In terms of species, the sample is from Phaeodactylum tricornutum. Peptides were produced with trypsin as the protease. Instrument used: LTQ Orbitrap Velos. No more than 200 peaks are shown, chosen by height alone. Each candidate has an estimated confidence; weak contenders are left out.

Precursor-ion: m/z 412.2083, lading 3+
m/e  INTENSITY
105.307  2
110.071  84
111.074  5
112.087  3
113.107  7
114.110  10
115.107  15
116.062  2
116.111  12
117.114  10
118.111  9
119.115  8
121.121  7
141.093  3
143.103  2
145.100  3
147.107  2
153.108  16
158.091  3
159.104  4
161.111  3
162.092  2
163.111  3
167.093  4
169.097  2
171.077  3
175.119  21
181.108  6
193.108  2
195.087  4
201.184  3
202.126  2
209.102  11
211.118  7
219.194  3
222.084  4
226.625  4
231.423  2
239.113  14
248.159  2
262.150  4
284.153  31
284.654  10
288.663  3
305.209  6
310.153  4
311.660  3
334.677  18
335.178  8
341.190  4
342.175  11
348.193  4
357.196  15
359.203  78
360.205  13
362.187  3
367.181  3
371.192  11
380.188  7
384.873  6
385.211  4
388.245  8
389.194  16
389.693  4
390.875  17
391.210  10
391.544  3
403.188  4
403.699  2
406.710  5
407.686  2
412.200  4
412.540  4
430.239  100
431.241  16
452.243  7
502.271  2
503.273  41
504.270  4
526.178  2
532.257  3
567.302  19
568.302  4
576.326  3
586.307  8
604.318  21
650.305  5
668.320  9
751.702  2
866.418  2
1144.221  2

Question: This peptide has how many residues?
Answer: 8 amino acid residues.

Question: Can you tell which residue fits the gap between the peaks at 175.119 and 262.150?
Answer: Difference 87.031, in line with serine (S) (residue mass 87.032).

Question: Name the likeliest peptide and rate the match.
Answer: [+304.2054]-M[+15.9949]DTHAPSR
Confidence in the match: secure, 99%

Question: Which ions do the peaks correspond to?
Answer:
y4	430.239
immonium H	110.071
y3	359.203
b2-CH4SO	503.273
y5++	284.153
y1	175.119
b3-CH4SO	604.318
y5	567.302
y6++	334.677
p-CH4SO+++	390.875
y4 13C	431.241
reporter ion	115.107
internal-TH	239.113
y3 13C	360.205
reporter ion	116.111
internal-HA	209.102
y3-NH3	342.175
reporter ion	114.110
y5++ 13C	284.654
p-CH4SO+++ 13C	391.210
reporter ion	117.114
b3	668.320
reporter ion	118.111
reporter ion	119.115
y6++ 13C	335.178
reporter ion	121.121
b1	452.243
internal-TH-CO	211.118
reporter ion	113.107
whole tag	305.209
internal-HA-CO	181.108
b3-H2O	650.305
immonium H 13C	111.074
b4++	403.188
y3-H2O	341.190
y2	262.150
y5 13C	568.302
immonium R-NH3	112.087
p-CH4SO+++ 13C2	391.544
y1-NH3	158.091
internal-AP	169.097

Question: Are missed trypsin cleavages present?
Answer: No missed cleavages.

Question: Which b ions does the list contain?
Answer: b1, b3 and b4.

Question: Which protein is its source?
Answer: Proteasome subunit beta (PTTT1_LOCUS12138, A0A8J9SHT9), residues 75 to 82.

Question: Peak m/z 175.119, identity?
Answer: The ion y1 accounts for m/z 175.119: the last residue (R), charge 1+.